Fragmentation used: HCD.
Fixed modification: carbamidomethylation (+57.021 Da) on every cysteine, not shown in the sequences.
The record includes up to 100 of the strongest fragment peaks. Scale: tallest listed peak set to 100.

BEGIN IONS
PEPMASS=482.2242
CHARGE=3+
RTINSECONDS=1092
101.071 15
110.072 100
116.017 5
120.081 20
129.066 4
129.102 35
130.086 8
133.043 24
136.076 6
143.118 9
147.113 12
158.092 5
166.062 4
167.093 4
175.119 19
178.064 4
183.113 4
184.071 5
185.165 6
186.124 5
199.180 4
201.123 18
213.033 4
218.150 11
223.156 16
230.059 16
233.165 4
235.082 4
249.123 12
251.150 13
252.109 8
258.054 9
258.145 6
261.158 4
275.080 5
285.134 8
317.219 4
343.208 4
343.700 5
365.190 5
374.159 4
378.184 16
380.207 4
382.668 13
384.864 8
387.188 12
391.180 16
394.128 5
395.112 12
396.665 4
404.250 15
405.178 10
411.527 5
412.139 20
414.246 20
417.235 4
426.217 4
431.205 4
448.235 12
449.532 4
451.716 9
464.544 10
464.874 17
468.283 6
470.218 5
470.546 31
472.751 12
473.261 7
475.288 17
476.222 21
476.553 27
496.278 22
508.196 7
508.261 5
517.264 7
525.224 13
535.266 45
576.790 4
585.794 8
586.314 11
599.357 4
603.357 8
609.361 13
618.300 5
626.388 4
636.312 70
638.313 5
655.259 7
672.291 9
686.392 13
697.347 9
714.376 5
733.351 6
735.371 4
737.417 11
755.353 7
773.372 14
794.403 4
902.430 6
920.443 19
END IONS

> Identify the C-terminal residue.
Arginine, i.e. R.

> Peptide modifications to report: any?
No, nothing to report.

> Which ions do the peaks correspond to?
y1	175.119
y3	448.235
y4	535.266
y5	636.312
y6	773.372
y6^2	387.188
y7	920.443
y8^2	517.264
y9^2	585.794
b2	275.080
b3	412.139
b4	525.224
b5	672.291
b6^2	405.178
y1-NH3	158.092
y3-NH3	431.205
y5-H2O	618.300
y6-H2O	755.353
y6-H2O^2	378.184
y7-H2O	902.430
y7-H2O^2	451.716
y8-H2O^2	508.261
y9-H2O^2	576.790
b2-NH3	258.054
b3-H2O	394.128
b3-NH3	395.112
b4-NH3	508.196
b5-NH3	655.259
b6-NH3^2	396.665
a1	133.043
precursor-H2O^3	476.222
precursor-NH3^3	476.553
HI-CO internal	223.156
IF-CO internal	233.165
HI internal	251.150
NH internal	252.109
IF internal	261.158
FH internal	285.134
NHI internal	365.190
immonium H	110.072
immonium F	120.081

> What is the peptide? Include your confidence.
1) CNHIFHTSCLR | 99%

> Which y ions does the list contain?
y1, y3, y4, y5, y6, y7, y8 and y9.